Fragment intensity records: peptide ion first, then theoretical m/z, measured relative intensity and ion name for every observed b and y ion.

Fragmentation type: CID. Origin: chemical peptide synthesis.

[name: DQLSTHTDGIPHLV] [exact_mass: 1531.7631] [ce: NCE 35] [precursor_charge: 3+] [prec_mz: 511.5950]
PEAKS
(231.170 1)(y2) (233.145 1)(y4++) (244.093 28)(b2) (289.687 1)(y5++) (318.197 1)(y6++)
(341.661 1)(b6++) (357.177 9)(b3) (368.229 1)(y3) (375.711 1)(y7++) (392.185 1)(b7++)
(426.235 3)(y8++) (444.209 3)(b4) (449.699 5)(b8++) (465.282 22)(y4) (478.209 1)(b9++)
(534.751 5)(b10++) (545.257 10)(b5) (545.288 10)(y10++) (578.366 1)(y5) (588.804 50)(y11++)
(635.388 4)(y6) (645.346 100)(y12++) (651.807 2)(b12++) (682.315 1)(b6) (708.349 2)(b13++)
(709.375 1)(y13++) (750.414 1)(y7) (783.363 1)(b7) (851.462 1)(y8) (898.390 1)(b8)
(955.412 1)(b9) (1068.496 1)(b10) (1165.548 1)(b11)

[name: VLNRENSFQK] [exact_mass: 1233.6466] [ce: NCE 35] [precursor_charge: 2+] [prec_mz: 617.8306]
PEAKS
(213.160 5)(b2) (275.171 9)(y2) (312.161 1)(y5++) (327.203 2)(b3) (376.682 1)(y6++)
(407.214 3)(b7++) (422.240 14)(y3) (454.733 2)(y7++) (480.749 6)(b8++) (483.304 12)(b4)
(509.272 16)(y4) (511.754 15)(y8++) (544.778 5)(b9++) (568.296 31)(y9++) (612.346 9)(b5)
(623.315 7)(y5) (726.389 32)(b6) (752.357 10)(y6) (813.421 42)(b7) (908.458 4)(y7)
(960.490 100)(b8) (1022.501 16)(y8) (1088.548 89)(b9) (1135.585 1)(y9)

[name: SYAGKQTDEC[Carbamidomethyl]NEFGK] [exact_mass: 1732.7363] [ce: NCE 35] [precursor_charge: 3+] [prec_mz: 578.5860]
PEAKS
(176.105 1)(y3++) (204.134 1)(y2) (251.103 8)(b2) (254.132 1)(b5++) (297.648 1)(y5++)
(318.161 1)(b6++) (322.140 2)(b3) (351.203 1)(y3) (368.685 1)(b7++) (377.663 1)(y6++)
(379.161 1)(b4) (426.198 1)(b8++) (442.184 1)(y7++) (480.245 1)(y4) (490.720 1)(b9++)
(499.698 1)(y8++) (507.256 1)(b5) (550.222 2)(y9++) (570.735 4)(b10++) (594.288 1)(y5)
(614.251 1)(y10++) (627.756 1)(b11++) (635.315 1)(b6) (678.298 1)(y11++) (692.278 1)(b12++)
(706.809 16)(y12++) (736.362 1)(b7) (742.328 100)(y13++) (754.319 2)(y6) (765.812 2)(b13++)
(794.323 1)(b14++) (823.859 1)(y14++) (851.389 1)(b8) (883.361 2)(y7) (980.432 1)(b9)
(998.388 1)(y8) (1099.436 1)(y9) (1140.463 1)(b10) (1227.495 1)(y10) (1355.590 1)(y11)
(1383.548 1)(b12)

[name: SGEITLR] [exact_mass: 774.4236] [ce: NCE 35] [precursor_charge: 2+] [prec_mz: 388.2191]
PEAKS
(145.061 25)(b2) (175.119 32)(y1) (251.671 1)(y4++) (274.103 63)(b3) (288.203 18)(y2)
(316.192 13)(y5++) (344.703 2)(y6++) (488.235 7)(b5) (502.335 100)(y4) (601.319 2)(b6)
(631.377 29)(y5) (688.399 6)(y6)

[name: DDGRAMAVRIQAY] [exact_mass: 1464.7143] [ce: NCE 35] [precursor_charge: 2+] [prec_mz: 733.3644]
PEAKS
(231.061 1)(b2) (253.118 1)(y2) (288.083 1)(b3) (359.153 1)(b7++) (375.219 1)(y6++)
(381.177 1)(y3) (408.687 1)(b8++) (444.184 1)(b4) (476.258 1)(y8++) (486.738 2)(b9++)
(494.261 1)(y4) (511.776 1)(y9++) (515.221 1)(b5) (543.280 1)(b10++) (589.827 1)(y10++)
(607.309 2)(b11++) (618.338 100)(y11++) (642.828 4)(b12++) (646.261 5)(b6) (650.362 2)(y5)
(675.851 23)(y12++) (717.298 2)(b7) (749.430 2)(y6) (816.367 2)(b8) (820.468 3)(y7)
(951.508 3)(y8) (972.468 1)(b9) (1022.545 6)(y9) (1085.552 1)(b10) (1178.646 1)(y10)
(1213.611 1)(b11) (1235.668 1)(y11) (1284.648 1)(b12) (1350.695 1)(y12)

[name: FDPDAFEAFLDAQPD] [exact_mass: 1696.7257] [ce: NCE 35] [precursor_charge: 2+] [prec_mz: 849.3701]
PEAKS
(263.103 1)(b2) (359.156 4)(y3) (360.155 2)(b3) (430.193 3)(y4) (475.182 11)(b4)
(545.220 6)(y5) (546.219 13)(b5) (658.304 15)(y6) (693.288 9)(b6) (805.373 60)(y7)
(822.330 100)(b7) (876.410 7)(y8) (893.368 16)(b8) (1005.452 1)(y9) (1040.436 19)(b9)
(1152.521 12)(y10) (1153.520 15)(b10) (1223.558 14)(y11) (1268.547 3)(b11) (1338.585 1)(y12)
(1339.584 8)(b12) (1435.638 5)(y13) (1467.643 55)(b13) (1550.665 1)(y14)

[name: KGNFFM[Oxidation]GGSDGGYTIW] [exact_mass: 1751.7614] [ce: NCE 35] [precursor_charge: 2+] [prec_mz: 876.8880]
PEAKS
(300.167 4)(b3) (318.181 12)(y2) (419.229 6)(y3) (428.195 2)(b8++) (447.235 6)(b4)
(529.224 2)(b10++) (582.292 4)(y4) (586.245 3)(b12++) (594.303 20)(b5) (639.314 3)(y5)
(667.777 11)(b13++) (696.335 8)(y6) (718.301 59)(b14++) (741.339 34)(b6) (774.843 100)(b15++)
(798.360 4)(b7) (811.362 17)(y7) (855.382 15)(b8) (898.394 2)(y8) (942.414 11)(b9)
(955.416 8)(y9) (1012.437 12)(y10) (1057.441 16)(b10) (1114.462 6)(b11) (1159.472 8)(y11)
(1171.484 12)(b12) (1306.541 7)(y12) (1334.547 47)(b13) (1435.595 50)(b14) (1453.609 3)(y13)
(1548.679 12)(b15) (1567.652 1)(y14)

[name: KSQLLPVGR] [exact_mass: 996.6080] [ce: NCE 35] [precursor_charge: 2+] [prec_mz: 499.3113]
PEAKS
(175.119 2)(y1) (214.634 2)(y4++) (216.134 10)(b2) (229.142 1)(b4++) (232.140 3)(y2)
(271.176 1)(y5++) (331.209 2)(y3) (334.211 1)(b6++) (344.193 2)(b3) (391.748 1)(y7++)
(412.255 5)(b8++) (428.262 100)(y4) (435.264 1)(y8++) (457.277 7)(b4) (541.346 47)(y5)
(570.361 25)(b5) (654.430 35)(y6) (667.414 1)(b6) (766.482 5)(b7) (782.488 31)(y7)
(823.504 3)(b8) (869.520 82)(y8)

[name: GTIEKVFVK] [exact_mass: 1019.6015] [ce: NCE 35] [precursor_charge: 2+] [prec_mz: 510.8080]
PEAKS
(147.113 5)(y1) (159.076 2)(b2) (246.181 10)(y2) (265.153 1)(b5++) (272.160 2)(b3)
(310.710 1)(y5++) (314.687 1)(b6++) (375.231 3)(y6++) (393.250 23)(y3) (401.203 8)(b4)
(431.773 100)(y7++) (437.755 2)(b8++) (482.297 13)(y8++) (492.318 37)(y4) (529.298 3)(b5)
(620.413 51)(y5) (628.366 17)(b6) (749.456 70)(y6) (775.435 17)(b7) (862.540 23)(y7)
(874.503 35)(b8) (963.587 1)(y8)

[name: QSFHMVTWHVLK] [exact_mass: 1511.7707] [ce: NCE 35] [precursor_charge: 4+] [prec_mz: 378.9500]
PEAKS
(147.113 12)(y1) (166.113 1)(y4+++) (180.136 4)(y3++) (216.098 2)(b2) (248.666 12)(y4++)
(250.616 4)(b4++) (260.197 18)(y2) (261.822 4)(y6+++) (316.136 2)(b5++) (338.525 39)(y8+++)
(341.705 14)(y5++) (359.265 43)(y3) (365.671 10)(b6++) (384.211 32)(y9+++) (385.512 1)(b9+++)
(392.229 100)(y6++) (416.195 1)(b7++) (418.534 4)(b10+++) (433.234 78)(y10+++) (441.763 51)(y7++)
(456.229 61)(b11+++) (496.324 22)(y4) (507.284 37)(y8++) (509.234 1)(b8++) (575.813 3)(y9++)
(577.764 1)(b9++) (627.298 2)(b10++) (631.266 1)(b5) (649.347 1)(y10++) (682.404 12)(y5)
(783.451 15)(y6) (831.382 1)(b7) (882.520 2)(y7) (1013.560 1)(y8)

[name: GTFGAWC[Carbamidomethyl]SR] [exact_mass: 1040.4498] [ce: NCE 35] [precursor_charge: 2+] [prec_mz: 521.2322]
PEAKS
(159.076 1)(b2) (175.119 2)(y1) (262.151 9)(y2) (306.145 1)(b3) (340.153 1)(y5++)
(363.166 6)(b4) (422.182 33)(y3) (434.203 24)(b5) (442.198 100)(y7++) (492.721 2)(y8++)
(608.261 65)(y4) (620.283 11)(b6) (679.298 18)(y5) (736.320 40)(y6) (780.313 5)(b7)
(867.345 3)(b8) (883.388 10)(y7)

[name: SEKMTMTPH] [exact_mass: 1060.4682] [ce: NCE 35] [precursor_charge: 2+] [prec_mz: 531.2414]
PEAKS
(156.077 7)(y1) (217.082 5)(b2) (243.112 1)(y4++) (253.130 38)(y2) (345.177 10)(b3)
(354.177 16)(y3) (359.157 1)(y6++) (423.204 100)(y7++) (453.707 1)(b8++) (476.217 37)(b4)
(485.218 10)(y4) (487.725 4)(y8++) (577.265 10)(b5) (586.265 54)(y5) (708.305 21)(b6)
(717.306 74)(y6) (809.353 33)(b7) (845.401 19)(y7) (906.406 8)(b8) (974.443 1)(y8)

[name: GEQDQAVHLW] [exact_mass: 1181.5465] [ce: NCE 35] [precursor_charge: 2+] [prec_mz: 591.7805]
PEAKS
(187.071 3)(b2) (205.097 8)(y1) (313.176 1)(y5++) (315.130 5)(b3) (318.181 9)(y2)
(377.206 1)(y6++) (430.157 7)(b4) (433.194 1)(b8++) (434.719 1)(y7++) (455.240 100)(y3)
(489.736 27)(b9++) (498.749 48)(y8++) (554.309 26)(y4) (558.215 11)(b5) (563.270 3)(y9++)
(625.346 28)(y5) (629.253 13)(b6) (728.321 54)(b7) (753.404 10)(y6) (865.380 9)(b8)
(868.431 20)(y7) (978.464 20)(b9) (996.490 6)(y8) (1125.532 1)(y9)